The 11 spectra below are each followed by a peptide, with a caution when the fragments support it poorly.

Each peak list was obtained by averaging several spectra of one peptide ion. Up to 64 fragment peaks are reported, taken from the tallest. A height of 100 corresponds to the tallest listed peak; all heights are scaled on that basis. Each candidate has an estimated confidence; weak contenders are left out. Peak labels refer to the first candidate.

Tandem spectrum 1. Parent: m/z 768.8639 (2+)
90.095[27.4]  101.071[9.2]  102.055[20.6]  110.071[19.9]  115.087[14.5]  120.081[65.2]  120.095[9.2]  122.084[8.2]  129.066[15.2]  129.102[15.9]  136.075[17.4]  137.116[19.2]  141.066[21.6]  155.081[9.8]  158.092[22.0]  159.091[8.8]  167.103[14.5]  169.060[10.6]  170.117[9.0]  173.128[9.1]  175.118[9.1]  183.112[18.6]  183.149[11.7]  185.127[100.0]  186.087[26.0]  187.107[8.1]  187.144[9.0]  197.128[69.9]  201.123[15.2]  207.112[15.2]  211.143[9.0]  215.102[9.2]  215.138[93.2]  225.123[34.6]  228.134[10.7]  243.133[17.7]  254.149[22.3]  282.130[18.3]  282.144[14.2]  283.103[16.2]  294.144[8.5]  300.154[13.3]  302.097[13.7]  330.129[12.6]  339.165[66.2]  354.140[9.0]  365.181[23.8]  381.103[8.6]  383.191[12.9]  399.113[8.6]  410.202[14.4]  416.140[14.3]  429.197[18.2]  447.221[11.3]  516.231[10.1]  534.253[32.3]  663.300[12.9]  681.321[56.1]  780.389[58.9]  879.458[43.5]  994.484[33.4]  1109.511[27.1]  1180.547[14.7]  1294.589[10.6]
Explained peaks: y1 +R(+10) = 185.127; y2 +D = 300.154; y3 +F = 447.221; y4 +S = 534.253; y5 +F = 681.321; y6 +V = 780.389; y7 +V = 879.458; y8 +D = 994.484; y9 +D = 1109.511; y10 +A = 1180.547; y11 +N = 1294.589; b2 +EL = 243.133; y2-H2O = 282.144; b2-H2O = 225.123; b3-H2O = 339.165; b4-H2O = 410.202; a1 = 102.055; a2 = 215.138; int(NA-CO) = 158.092; int(NA) = 186.087; int(DV-CO) = 187.107; int(DV) = 215.102; int(LN) = 228.134; int(ADD) = 302.097; int(DDV) = 330.129; int(NADD) = 416.140; int(DDVV) = 429.197; immonium F = 120.081
Proposed sequence: ELNADDVVFSFDR(+10)
Estimated confidence: confident
Next best: none found
Modified residues: a heavy SILAC label on R13
Chemical formula: C61[13C]6H99N13[15N]4O24
Matched intensity: 61%

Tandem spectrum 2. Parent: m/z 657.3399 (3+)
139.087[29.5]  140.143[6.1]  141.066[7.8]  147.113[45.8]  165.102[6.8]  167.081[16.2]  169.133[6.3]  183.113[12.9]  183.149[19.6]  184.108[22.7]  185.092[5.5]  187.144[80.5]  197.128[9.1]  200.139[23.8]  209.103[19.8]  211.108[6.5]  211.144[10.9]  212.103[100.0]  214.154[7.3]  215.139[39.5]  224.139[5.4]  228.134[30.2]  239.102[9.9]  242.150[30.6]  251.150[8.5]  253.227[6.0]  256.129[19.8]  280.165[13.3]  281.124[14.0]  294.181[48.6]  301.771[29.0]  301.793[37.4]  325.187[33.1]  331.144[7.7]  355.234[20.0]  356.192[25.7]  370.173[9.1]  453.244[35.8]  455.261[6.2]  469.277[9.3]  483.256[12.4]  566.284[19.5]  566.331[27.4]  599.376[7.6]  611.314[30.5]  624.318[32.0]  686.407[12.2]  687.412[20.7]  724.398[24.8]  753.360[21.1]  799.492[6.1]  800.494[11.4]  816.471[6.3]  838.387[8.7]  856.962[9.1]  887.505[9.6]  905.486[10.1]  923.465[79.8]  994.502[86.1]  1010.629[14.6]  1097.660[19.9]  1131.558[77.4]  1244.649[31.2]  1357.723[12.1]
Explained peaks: y1 +K = 147.113; y2 +F = 294.181; y2-NH3++ = 139.087; y4-NH3++ = 224.139; b2-H2O = 239.102
Proposed sequence: (cm)-TPNIQIIHAGLEC(cm)GLFK
Estimated confidence: tentative
Next best: none found

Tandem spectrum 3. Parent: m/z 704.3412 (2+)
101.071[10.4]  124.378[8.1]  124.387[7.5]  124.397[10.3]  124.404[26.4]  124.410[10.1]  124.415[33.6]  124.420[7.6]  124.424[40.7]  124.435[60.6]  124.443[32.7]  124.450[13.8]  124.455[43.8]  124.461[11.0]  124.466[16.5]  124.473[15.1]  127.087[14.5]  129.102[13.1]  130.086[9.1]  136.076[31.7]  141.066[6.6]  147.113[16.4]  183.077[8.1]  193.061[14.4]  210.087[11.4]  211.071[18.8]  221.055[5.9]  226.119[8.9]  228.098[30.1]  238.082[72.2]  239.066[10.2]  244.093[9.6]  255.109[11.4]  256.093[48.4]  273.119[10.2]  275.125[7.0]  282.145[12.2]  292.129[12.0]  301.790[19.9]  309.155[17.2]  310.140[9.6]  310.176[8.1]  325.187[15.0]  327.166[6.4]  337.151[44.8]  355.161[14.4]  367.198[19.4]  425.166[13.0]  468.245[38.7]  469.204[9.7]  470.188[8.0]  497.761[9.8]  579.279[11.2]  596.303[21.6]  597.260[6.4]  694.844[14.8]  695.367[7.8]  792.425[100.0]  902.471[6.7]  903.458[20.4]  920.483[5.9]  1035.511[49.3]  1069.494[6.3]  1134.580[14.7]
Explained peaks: y1 +K = 147.113; y2 +Y = 310.176; y3 +G = 367.198; y4 +T = 468.245; y5 +Q = 596.303; y6 +V = 695.367; y7 +P = 792.425; y8 +Q = 920.483; y9 +D = 1035.511; y10 +V = 1134.580; y1-H2O = 129.102; y1-NH3 = 130.086; y5-NH3 = 579.279; y8-H2O = 902.471; y8-NH3 = 903.458; b2-H2O = 256.093; b3-H2O = 355.161; b4-H2O = 470.188; int(QPV) = 325.187; immonium Q = 101.071; immonium Y = 136.076
Proposed sequence: (cm)-QSVDQPVQTGYK
Estimated confidence: confident
Next best: none found
Modified residues: carboxymethylation on the N-terminus
Chemical formula: C60H94N16O23
Matched intensity: 38%

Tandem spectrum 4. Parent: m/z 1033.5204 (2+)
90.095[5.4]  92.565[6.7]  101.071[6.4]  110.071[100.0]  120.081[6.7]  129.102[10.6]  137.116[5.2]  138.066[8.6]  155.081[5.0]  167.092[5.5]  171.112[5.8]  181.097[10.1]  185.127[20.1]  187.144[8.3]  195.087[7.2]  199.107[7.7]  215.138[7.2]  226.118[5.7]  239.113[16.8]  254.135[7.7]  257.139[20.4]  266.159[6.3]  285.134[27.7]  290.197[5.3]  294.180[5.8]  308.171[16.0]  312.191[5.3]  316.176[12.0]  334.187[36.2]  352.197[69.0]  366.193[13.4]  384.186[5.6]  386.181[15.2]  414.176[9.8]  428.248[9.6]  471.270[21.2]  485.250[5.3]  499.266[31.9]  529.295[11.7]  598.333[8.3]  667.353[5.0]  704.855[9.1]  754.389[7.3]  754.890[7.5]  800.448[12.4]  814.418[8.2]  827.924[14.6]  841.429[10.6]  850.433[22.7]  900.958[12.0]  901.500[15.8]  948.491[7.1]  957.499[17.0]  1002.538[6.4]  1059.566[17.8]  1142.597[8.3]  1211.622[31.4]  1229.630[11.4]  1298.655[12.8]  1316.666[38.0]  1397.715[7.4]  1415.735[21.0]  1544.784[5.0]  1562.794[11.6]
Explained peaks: b2 +IT = 215.138; b3 +H = 352.197; b4 +F = 499.266; b5 +V = 598.333; b3-H2O = 334.187; b6-H2O = 667.353; b7-H2O = 754.389; a2 = 187.144; a4 = 471.270; int(THF) = 386.181; int(THFV) = 485.250; immonium H = 110.071; immonium F = 120.081
Proposed sequence: ITHFVSSM(cam)GTTGTITGVSR(cam)
Estimated confidence: fairly confident
Next best: none found
Modified residues: carbamidomethylation on M8 and carbamidomethylation on R19
Chemical formula: C87H144N26O30S
Matched intensity: 35%

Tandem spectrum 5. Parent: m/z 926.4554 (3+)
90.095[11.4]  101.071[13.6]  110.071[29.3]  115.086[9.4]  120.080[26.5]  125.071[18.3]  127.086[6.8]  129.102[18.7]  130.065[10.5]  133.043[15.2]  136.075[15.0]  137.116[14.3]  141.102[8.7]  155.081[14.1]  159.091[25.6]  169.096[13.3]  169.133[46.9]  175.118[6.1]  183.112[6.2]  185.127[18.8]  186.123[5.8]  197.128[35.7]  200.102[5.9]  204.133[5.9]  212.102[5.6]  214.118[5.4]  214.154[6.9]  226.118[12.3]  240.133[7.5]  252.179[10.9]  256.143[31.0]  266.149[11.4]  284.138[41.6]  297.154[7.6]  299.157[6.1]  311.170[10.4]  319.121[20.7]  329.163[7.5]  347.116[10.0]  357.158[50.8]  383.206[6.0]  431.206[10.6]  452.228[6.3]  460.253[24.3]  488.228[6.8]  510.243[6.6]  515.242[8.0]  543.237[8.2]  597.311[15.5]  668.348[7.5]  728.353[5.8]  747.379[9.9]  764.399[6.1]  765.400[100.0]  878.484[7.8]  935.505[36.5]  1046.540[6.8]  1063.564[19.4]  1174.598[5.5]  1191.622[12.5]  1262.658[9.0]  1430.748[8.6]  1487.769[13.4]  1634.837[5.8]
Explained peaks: b3 +GGV = 214.118; b4 +P = 311.170; a3 = 186.123; immonium Q = 101.071; immonium H = 110.071; immonium F = 120.080; immonium C(cam) = 133.043; immonium W = 159.091
Proposed sequence: GGVPVC(cam)WPWFGPAAQQGLPAH(cam)GFAR(cam)
Estimated confidence: tentative
Next best: PASEQPPAQPRLRIAEQDPNWETF (doubtful)

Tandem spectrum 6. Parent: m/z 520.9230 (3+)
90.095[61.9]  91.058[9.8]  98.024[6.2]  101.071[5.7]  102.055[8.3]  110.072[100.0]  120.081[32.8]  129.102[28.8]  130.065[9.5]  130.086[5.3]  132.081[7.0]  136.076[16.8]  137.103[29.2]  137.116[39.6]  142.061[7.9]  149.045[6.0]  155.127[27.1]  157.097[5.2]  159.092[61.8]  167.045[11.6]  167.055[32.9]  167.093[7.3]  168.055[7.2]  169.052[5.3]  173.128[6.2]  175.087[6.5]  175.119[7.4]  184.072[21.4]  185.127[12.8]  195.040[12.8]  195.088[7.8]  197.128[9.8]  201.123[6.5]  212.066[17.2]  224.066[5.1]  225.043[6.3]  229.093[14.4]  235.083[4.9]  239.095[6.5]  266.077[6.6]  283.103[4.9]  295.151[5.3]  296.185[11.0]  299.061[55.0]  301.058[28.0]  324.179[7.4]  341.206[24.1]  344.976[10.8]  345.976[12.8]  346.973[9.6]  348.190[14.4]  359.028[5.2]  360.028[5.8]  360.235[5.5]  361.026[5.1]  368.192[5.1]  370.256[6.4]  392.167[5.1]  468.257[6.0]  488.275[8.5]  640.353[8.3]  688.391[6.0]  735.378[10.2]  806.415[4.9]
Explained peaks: y1 +K(+8) = 155.127; y2 +W = 341.206; y3 +F = 488.275; y5 +SL = 688.391; b2 +NN = 229.093; y1-H2O = 137.116; y2-NH3 = 324.179; b2-NH3 = 212.066; b3-NH3 = 283.103; int(SLF) = 348.190; immonium H = 110.072; immonium F = 120.081; immonium W = 159.092
Proposed sequence: NNAGGHANHSLFWK(+8)
Estimated confidence: fairly confident
Next best: none found
Modified residues: a heavy SILAC label on K14
Chemical formula: C63[13C]6H97N21[15N]2O19
Matched intensity: 38%

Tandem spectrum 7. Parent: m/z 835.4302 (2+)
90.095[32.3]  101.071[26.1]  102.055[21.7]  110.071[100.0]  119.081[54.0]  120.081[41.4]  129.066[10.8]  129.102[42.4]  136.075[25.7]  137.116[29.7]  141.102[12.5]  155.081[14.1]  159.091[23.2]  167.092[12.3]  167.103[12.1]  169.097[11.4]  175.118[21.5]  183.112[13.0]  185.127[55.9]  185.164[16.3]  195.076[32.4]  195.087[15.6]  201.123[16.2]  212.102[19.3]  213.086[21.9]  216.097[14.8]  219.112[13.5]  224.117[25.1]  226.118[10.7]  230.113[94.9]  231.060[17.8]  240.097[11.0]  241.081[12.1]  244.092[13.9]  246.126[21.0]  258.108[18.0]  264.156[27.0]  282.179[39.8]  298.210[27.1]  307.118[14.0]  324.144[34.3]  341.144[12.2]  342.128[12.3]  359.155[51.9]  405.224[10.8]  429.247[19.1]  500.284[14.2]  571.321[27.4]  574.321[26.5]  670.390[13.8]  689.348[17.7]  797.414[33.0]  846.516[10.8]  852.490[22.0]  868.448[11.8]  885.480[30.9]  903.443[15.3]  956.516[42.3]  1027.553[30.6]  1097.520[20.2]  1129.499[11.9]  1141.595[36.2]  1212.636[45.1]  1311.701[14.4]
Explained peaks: y1 +R(+10) = 185.127; y2 +P = 282.179; y3 +F = 429.247; y4 +A = 500.284; y5 +A = 571.321; y6 +V = 670.390; y8 +SQ = 885.480; y9 +A = 956.516; y10 +A = 1027.553; y11 +N = 1141.595; y12 +A = 1212.636; y13 +V = 1311.701; b2 +TQ = 230.113; b3 +E = 359.155; y8-NH3 = 868.448; b2-H2O = 212.102; b2-NH3 = 213.086; b3-H2O = 341.144; b3-NH3 = 342.128; immonium Q = 101.071; immonium E = 102.055; immonium F = 120.081
Proposed sequence: TQEVANAASQVAAFPR(+10)
Estimated confidence: confident
Next best: none found
Modified residues: a heavy SILAC label on R16
Chemical formula: C65[13C]6H114N18[15N]4O24
Matched intensity: 43%

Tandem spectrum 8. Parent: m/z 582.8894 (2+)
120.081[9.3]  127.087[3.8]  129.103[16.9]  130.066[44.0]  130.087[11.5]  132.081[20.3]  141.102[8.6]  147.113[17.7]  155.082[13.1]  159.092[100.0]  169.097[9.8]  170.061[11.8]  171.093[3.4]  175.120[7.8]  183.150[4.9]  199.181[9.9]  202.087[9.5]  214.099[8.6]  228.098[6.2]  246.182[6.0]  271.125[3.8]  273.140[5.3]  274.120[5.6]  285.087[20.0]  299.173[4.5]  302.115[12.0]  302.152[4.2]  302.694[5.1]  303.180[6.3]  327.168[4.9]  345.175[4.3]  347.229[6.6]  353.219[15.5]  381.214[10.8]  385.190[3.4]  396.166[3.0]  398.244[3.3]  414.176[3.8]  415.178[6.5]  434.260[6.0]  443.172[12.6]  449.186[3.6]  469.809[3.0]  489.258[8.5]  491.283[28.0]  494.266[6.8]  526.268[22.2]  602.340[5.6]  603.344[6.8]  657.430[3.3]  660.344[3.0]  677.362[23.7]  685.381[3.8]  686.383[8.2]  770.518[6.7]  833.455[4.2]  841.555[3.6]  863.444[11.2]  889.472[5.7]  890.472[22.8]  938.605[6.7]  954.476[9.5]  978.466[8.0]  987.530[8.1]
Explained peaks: y1 +K = 147.113; y6 = 657.430; y7 +L = 770.518; y8 +A = 841.555; y9 +P = 938.605; y9++ = 469.809; y1-H2O = 129.103; y1-NH3 = 130.087; a2 = 199.181
Proposed sequence: ILPALGIQVLK
Estimated confidence: fairly confident
Next best: none found
Modified residues: none
Chemical formula: C56H101N13O13
Matched intensity: 12%

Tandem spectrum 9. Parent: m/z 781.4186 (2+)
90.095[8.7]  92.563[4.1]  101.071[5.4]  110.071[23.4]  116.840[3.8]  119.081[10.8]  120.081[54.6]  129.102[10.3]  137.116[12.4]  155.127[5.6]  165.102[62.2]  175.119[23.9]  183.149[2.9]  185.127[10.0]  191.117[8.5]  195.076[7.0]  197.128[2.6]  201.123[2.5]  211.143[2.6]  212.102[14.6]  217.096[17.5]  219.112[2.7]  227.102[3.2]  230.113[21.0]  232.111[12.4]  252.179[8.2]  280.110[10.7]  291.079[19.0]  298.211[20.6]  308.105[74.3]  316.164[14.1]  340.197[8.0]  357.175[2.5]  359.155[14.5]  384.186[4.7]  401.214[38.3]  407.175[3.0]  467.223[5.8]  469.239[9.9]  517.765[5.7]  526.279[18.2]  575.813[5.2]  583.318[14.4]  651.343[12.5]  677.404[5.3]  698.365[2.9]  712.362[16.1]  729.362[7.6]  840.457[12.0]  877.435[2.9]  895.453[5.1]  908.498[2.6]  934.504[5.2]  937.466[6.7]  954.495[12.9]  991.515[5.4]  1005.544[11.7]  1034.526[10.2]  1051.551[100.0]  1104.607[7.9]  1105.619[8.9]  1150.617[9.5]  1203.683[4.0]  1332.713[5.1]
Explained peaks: y1 +R(+10) = 185.127; y2 +L = 298.211; y5 +QK(+8)D = 677.404; y7 +QE = 934.504; y8 +A = 1005.544; y9 +V = 1104.607; y10 +V = 1203.683; y11 +E = 1332.713; b2 +TQ = 230.113; b3 +E = 359.155; b2-H2O = 212.102; immonium Q = 101.071; y9 iso1 = 1105.619
Proposed sequence: TQEVVAQEQK(+8)DLR(+10)
Estimated confidence: fairly confident
Next best: none found
Modified residues: a heavy SILAC label on K10 and a heavy SILAC label on R13
Chemical formula: C52[13C]12H110N14[15N]6O24
Matched intensity: 16%

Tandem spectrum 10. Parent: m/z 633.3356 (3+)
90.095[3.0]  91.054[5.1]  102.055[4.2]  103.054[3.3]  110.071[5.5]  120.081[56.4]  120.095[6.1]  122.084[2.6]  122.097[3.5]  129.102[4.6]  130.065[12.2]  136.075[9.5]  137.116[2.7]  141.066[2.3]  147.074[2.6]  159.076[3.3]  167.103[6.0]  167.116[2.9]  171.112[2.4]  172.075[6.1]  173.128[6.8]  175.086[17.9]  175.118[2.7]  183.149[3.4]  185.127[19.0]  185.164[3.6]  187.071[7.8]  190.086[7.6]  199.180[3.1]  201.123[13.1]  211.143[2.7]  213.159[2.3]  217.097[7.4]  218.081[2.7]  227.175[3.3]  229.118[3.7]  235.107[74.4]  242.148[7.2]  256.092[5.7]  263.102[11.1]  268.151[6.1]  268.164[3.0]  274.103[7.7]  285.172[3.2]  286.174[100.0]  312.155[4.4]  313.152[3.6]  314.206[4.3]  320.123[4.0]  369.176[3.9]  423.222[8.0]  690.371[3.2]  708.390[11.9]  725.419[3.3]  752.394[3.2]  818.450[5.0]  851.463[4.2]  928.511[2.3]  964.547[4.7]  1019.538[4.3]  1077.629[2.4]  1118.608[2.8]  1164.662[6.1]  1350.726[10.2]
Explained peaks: y1 +R(+10) = 185.127; y2 +T = 286.174; y6 = 708.390; y12++ = 725.419; y14++ +GE = 818.450; b2 +DF = 263.102; b3 +G = 320.123; y1-H2O = 167.116; y2-H2O = 268.164; a2 = 235.107; int(GE-CO) = 159.076; int(SL-CO) = 173.128; int(PI-CO) = 183.149; int(LV-CO) = 185.164; int(GE) = 187.071; int(LL-CO) = 199.180; int(SL) = 201.123; int(PI) = 211.143; int(LV) = 213.159; int(LL) = 227.175; int(ID) = 229.118; int(GES-H2O) = 256.092; int(GES) = 274.103; int(SLL) = 314.206; int(PPID) = 423.222; immonium E = 102.055; immonium F = 120.081; immonium Y = 136.075
Proposed sequence: DFGESLLVYR(+10)PPIDTR(+10)
Estimated confidence: fairly confident
Next best: none found
Modified residues: a heavy SILAC label on R10 and a heavy SILAC label on R16
Chemical formula: C73[13C]12H132N14[15N]8O26
Matched intensity: 68%

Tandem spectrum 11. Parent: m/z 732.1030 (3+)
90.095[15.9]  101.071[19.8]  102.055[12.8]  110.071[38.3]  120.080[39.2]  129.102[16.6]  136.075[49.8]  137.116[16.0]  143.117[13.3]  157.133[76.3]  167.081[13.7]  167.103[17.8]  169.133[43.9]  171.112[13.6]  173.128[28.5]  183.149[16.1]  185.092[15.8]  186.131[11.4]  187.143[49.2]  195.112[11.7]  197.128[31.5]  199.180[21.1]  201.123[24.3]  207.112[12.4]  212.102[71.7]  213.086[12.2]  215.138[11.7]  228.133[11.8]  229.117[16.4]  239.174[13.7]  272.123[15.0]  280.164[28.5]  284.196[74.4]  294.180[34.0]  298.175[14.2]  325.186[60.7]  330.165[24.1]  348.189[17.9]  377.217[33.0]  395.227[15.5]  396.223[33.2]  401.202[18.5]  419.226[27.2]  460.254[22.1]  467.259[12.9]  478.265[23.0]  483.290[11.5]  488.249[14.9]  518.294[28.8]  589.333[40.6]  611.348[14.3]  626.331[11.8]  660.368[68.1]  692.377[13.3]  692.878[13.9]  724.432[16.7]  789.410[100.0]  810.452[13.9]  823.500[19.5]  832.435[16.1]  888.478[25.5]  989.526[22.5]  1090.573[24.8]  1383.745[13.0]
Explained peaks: y4 = 483.290; y5 +Q = 611.348; y6 +I = 724.432; y7 +V = 823.500; y11-NH3++ = 589.333; a2 = 199.180; immonium Q = 101.071; immonium E = 102.055; immonium H = 110.071
Proposed sequence: LLPLIHALESQGVVIQLANR(+10)
Estimated confidence: tentative
Next best: none found

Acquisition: Organism(s): Escherichia coli. Method used for fragmentation: HCD.